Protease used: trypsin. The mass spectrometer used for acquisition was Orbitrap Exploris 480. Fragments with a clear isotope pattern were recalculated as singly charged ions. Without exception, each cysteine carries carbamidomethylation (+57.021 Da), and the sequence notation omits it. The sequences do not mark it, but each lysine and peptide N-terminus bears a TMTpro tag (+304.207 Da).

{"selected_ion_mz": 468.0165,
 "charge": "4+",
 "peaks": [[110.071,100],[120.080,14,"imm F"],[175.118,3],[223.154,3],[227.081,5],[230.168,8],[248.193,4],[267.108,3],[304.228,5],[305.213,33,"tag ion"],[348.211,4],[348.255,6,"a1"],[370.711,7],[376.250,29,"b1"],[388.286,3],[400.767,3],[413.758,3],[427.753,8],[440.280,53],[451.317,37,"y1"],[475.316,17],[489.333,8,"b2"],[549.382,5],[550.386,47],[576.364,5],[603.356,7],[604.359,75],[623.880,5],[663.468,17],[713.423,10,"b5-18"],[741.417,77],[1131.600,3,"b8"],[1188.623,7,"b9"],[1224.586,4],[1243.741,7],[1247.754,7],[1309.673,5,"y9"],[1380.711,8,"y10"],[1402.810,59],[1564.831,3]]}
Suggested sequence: AIANGRDEGFT[Dehydrated]K
Conf.: probable, 85%
Molecular formula: C70[13C]14H135N19[15N]4O24 | Backbone bonds with an ion: 6 of 11 | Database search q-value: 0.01